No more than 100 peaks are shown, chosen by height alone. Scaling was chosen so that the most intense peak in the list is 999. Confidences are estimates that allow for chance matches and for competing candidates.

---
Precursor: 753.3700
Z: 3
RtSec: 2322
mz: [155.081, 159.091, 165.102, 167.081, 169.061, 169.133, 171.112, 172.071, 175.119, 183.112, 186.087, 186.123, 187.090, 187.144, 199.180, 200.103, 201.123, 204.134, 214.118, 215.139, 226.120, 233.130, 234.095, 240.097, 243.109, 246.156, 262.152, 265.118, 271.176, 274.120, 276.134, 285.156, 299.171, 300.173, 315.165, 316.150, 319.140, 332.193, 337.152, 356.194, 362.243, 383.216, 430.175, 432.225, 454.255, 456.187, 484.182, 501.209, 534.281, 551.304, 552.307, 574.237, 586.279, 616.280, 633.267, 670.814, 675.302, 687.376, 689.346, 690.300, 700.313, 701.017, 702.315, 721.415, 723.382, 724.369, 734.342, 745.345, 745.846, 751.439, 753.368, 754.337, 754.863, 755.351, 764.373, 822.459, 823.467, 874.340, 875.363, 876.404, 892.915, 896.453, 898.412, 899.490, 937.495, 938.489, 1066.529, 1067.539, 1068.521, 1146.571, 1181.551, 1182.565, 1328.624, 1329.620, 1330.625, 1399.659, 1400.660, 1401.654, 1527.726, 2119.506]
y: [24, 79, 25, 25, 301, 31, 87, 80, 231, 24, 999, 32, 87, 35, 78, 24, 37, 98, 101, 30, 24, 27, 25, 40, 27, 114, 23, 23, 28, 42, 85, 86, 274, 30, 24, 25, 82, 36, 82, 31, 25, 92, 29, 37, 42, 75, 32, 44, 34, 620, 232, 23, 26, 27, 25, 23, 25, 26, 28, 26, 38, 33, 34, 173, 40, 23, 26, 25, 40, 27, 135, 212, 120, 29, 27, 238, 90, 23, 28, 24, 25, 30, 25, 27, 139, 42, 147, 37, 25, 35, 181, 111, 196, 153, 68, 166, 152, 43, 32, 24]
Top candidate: GQIIGNFQAFDEDTGLPAHAR isolated at M+1, probability 75%; or GQIIGN(deam)FQAFDEDTGLPAHAR, probability 15%
The extra dalton could be deamidation or an isotope peak.
From protein: Desmoglein-2 (DSG2, Q14126)
Protein positions: 407-427
Taxon: Homo sapiens
Precursor neutral mass: 2257.088 Da (M+1 peak)
Ion assignments (best match): b2-17 = 169.061 | int. IG = 171.112 | int. GN = 172.071 | y1 = 175.119 | b2 = 186.087 | b2 M+1 = 187.090 | int. QA = 200.103 | y2 = 246.156 | a3 = 271.176 | int. FQ = 276.134 | int. IGN = 285.156 | b3 = 299.171 | b3 M+1 = 300.173 | int. GNF = 319.140 | y3 = 383.216 | int. IGNF = 432.225 | y4 = 454.255 | y5-17 = 534.281 | y5 = 551.304 | y5 M+1 = 552.307 | y7 = 721.415 | y14-18^2+ = 755.351 | y14^2+ = 764.373 | y8 = 822.459 | y8 M+1 = 823.467 | y9 = 937.495 | y10 = 1066.529 | y10 M+1 = 1067.539 | y11 = 1181.551 | y12 = 1328.624 | y12 M+1 = 1329.620 | y12 M+2 = 1330.625 | y13 = 1399.659 | y13 M+1 = 1400.660 | y13 M+2 = 1401.654 | y14 = 1527.726

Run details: Sample origin: Homo sapiens. Recorded for this sample: material: lung tissue; clinical group: lung squamous cell carcinoma tumor; method: label-free LC-MS/MS, Q Exactive, basic reversed-phase fractionation; fraction: bRPLC fraction 07. Protein digestion was performed with trypsin. Peptides were fragmented with HCD.